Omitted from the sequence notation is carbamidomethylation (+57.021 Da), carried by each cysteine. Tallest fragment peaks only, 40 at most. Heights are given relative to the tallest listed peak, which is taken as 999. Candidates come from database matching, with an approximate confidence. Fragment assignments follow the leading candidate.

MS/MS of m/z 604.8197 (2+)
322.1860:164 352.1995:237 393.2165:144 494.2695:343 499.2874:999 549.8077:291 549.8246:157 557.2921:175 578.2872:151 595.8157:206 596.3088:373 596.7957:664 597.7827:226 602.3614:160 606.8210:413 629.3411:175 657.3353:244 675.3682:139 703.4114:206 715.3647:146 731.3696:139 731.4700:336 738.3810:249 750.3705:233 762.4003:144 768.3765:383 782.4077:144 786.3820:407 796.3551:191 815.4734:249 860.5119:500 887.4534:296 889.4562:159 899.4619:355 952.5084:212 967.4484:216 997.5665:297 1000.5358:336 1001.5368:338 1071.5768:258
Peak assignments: b7 786.3820; b7-H2O 768.3765; parent-NH3^2+ 596.3088; b8 899.4619; b5 494.2695; y8 iso1 1001.5368; y8 1000.5358; y7 887.4534; y9 1071.5768; b6 657.3353; parent-H2O^2+ 595.8157; a6 629.3411; b3 322.1860; y5 715.3647
Possible peptides:
#1 HALATYELYK (confidence 99%)
Precursor mass error: +0.9 ppm
Cleavages seen: 7 of 9
Measured neutral mass: 1207.625 Da

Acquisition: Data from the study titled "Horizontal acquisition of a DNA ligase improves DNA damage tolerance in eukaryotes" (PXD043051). The sample is from Adineta vaga. Recorded for this sample: material: whole animal soluble protein extract. The digesting enzyme was trypsin. Instrument: timsTOF Pro.